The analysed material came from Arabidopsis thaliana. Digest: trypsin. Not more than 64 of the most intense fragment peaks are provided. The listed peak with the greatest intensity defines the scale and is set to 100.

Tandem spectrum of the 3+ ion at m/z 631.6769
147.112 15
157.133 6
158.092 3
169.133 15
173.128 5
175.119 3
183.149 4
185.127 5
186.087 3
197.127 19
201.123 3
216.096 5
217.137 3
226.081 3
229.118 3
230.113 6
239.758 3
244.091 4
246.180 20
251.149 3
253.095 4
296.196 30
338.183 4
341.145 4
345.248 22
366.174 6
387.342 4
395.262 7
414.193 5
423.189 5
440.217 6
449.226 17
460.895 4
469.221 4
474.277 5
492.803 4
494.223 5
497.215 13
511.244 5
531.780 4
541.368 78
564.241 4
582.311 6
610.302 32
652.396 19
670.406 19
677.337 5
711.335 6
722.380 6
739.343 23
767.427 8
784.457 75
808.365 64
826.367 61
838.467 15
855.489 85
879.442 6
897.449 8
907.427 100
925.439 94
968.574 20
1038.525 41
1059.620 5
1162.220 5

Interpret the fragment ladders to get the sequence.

Precursor m/z 631.6769 at 3+ works out to 1892.009 Da neutral mass.

Here is the y series, read from the C-terminus and starting from water plus a proton (19.018):
y1 147.112: +128.094 = K
y2 246.180: +99.068 = V
y3 345.248: +99.068 = V
y5 541.368: +196.120 = a gap that may be P + V (this step gives no order)
y6 670.406: +129.038 = E
y7 784.457: +114.051 = N
y8 855.489: +71.032 = A
y9 968.574: +113.085 = L/I
Going from the last y ion to the whole peptide (MH+): 924.44 = a gap (residues unknown)

The b-ion series, read from the N-terminus, with a start of 1.007 (one proton):
b(n) 497.215: +496.208 = a gap (residues unknown)
b(n) 610.302: +113.087 = L/I
b(n) 739.343: +129.041 = E
b(n) 826.367: +87.024 = S
b(n) 925.439: +99.072 = V
b(n) 1038.525: +113.086 = L/I

Sequence with mass gaps: <gap 496.208>LESVLANE<gap 196.120>VVK. L stands for leucine or isoleucine, which have the same mass.

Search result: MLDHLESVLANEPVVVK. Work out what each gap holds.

MLDH accounts for the 496.208 gap (calc. 496.210).
PV accounts for the 196.120 gap (calc. 196.121).
The peptide's calculated mass is 1892.008 Da.

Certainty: 0.99
Assignments: {"y1": 147.112, "y2": 246.180, "y3": 345.248, "y3^2": 173.128, "y5": 541.368, "y6": 670.406, "y7": 784.457, "y8": 855.489, "y9": 968.574, "y14^2": 767.427, "b4": 497.215, "b5": 610.302, "b6": 739.343, "b7": 826.367, "b8": 925.439, "b9": 1038.525, "y6-H2O": 652.396, "y8-NH3": 838.467, "b7-H2O": 808.365, "b8-H2O": 907.427, "a2": 217.137, "a4": 469.221, "a8": 897.449, "int. LA-CO": 157.133, "int. AN-CO": 158.092, "int. PV-CO": 169.133, "int. LA": 185.127, "int. AN": 186.087, "int. PV": 197.127, "int. LD-CO": 201.123, "int. NE-CO": 216.096, "int. NE-H2O": 226.081, "int. LD": 229.118, "int. NE": 244.091, "int. HL": 251.149, "int. PVV": 296.196, "int. NEP": 341.145, "int. LDH": 366.174, "int. PVVV": 395.262}